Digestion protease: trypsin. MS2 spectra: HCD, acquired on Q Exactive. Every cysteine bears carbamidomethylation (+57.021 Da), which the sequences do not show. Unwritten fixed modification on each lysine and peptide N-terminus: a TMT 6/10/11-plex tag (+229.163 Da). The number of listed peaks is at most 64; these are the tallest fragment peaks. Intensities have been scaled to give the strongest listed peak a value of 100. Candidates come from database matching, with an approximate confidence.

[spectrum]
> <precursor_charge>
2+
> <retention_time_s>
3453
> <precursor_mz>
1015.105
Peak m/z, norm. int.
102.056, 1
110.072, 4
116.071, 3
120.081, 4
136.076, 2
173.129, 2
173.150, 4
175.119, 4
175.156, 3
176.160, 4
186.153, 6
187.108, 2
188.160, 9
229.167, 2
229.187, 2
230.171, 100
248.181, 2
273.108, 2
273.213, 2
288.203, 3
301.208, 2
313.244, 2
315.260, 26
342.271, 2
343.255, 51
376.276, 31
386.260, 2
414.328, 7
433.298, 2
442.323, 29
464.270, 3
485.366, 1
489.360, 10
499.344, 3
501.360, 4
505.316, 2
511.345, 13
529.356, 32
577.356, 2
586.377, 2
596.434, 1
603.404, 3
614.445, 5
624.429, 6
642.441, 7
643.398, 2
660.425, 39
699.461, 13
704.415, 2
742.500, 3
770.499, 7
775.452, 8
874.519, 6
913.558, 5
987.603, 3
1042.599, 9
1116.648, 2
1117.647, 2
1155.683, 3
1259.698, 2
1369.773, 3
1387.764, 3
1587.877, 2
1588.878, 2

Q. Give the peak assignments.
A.
immonium E	102.06
VS internal	187.11
intact tag	230.17
E[+14.0157]E internal	273.11
a1	315.26
b1	343.26
y1	376.28
a2	414.33
b2	442.32
y2	489.36
a3	501.36
b3-H2O	511.35
b3	529.36
y3-NH3	586.38
y3	603.40
a4	614.45
b4-H2O	624.43
b4	642.44
y4-NH3	643.40
y4	660.43
b5	699.46
a6	742.50
b6	770.50
y5	775.45
y6	874.52
b7	913.56
y7	987.60
b8	1042.60
y8	1116.65
y8 iso1	1117.65
b9	1155.68
y9	1259.70
b11	1369.77
y11	1387.76
y13	1587.88
y13 iso1	1588.88

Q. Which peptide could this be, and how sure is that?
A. LVSIGAE[+14.0157]EIVDGNLK, fairly confident

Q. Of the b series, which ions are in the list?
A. b1, b2, b3, b4, b5, b6, b7, b8, b9 and b11.

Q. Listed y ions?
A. y1, y2, y3, y4, y5, y6, y7, y8, y9, y11 and y13.